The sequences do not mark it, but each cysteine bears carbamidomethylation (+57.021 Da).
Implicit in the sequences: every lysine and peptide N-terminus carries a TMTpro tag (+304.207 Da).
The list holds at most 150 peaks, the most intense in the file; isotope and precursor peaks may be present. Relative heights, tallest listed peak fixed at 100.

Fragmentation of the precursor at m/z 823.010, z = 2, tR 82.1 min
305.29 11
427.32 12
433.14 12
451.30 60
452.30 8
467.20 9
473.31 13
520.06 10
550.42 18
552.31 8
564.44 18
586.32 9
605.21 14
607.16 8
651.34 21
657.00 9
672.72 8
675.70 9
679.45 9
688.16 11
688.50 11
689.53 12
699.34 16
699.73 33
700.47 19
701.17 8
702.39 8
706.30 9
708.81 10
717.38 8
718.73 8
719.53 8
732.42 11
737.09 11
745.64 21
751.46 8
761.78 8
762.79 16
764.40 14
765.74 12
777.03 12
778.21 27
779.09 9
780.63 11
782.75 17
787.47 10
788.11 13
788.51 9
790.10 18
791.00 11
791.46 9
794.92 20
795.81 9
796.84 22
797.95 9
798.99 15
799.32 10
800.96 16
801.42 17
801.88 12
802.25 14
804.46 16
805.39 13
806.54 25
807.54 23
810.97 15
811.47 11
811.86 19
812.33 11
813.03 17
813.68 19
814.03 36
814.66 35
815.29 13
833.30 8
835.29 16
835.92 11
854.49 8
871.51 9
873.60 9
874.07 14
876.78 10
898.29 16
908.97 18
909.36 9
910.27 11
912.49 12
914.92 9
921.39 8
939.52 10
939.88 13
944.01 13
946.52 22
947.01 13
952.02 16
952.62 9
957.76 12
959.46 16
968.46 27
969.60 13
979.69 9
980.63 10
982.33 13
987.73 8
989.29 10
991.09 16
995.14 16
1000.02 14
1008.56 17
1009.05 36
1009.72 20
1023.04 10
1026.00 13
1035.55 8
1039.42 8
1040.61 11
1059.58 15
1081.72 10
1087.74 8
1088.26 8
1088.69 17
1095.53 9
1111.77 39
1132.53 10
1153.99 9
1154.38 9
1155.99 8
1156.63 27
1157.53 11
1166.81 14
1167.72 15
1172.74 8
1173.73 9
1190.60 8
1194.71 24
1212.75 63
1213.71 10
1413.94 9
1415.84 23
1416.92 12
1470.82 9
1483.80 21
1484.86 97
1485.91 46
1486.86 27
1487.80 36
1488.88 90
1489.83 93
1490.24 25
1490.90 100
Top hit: QTFITSVIK
Chance of being right: 0.90
Bonds covered: 4 of 8; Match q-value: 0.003; Organism: Homo sapiens; Observed mass: 1644.005 Da; Order taken from the database: F3-V7
Ion assignments:
433.14  b1
451.30  y1
452.30  y1 isotope
564.44  y2
607.16  y8^2+
814.03  p-H2O^2+
833.30  y5-H2O
1081.72  b7
1111.77  y7
1194.71  b8
1212.75  y8
1213.71  y8 isotope

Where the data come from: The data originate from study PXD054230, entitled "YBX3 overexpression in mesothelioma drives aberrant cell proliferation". The sample was sourced from Homo sapiens. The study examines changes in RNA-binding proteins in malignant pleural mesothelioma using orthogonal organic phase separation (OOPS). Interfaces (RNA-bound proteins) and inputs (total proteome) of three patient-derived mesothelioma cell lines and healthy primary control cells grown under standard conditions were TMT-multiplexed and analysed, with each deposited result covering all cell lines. The digesting enzyme was trypsin. Instrument: Orbitrap Fusion Lumos, CID. Fragment tolerance: 0.5 m/z.